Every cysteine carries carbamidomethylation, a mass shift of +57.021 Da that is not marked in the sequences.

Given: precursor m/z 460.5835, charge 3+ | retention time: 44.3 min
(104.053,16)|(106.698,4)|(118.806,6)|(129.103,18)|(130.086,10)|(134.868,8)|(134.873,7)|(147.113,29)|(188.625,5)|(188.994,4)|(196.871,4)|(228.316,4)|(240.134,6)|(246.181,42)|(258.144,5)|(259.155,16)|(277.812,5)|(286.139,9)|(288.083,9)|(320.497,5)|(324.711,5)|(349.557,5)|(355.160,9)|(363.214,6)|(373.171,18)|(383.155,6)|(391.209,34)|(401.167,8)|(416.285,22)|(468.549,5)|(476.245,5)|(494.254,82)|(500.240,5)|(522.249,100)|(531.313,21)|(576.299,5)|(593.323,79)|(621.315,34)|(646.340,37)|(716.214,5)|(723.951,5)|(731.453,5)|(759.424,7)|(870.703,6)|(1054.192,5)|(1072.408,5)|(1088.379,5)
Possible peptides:
#1 RFSMVIDN(+0.98)GIVK (secure, 99%)
Monoisotopic mass: 1378.7279 Da | Precursor mass error: +0.6 ppm | Share of listed intensity explained: 76% | Bonds covered: 8 of 11 | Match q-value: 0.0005 | Source protein: Peroxiredoxin-5, mitochondrial (Prdx5, P99029)
Ion assignments: 147.113 y1, 246.181 y2, 416.285 y4, 531.313 y5, 646.340 y6, 759.424 y7, 391.209 b3, 522.249 b4, 621.315 b5, 129.103 y1-H2O, 130.086 y1-NH3, 363.214 a3, 494.254 a4, 593.323 a5, 286.139 internal-N(+0.98)GI, 288.083 internal-DN(+0.98)G, 401.167 internal-IDN(+0.98)G, 104.053 imm. M

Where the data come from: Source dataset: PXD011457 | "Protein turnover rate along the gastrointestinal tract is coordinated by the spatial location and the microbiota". The sample was prepared from Mus musculus. Recorded for this sample: treatment: germ-free. Digested with trypsin. Fragmentation was carried out by HCD.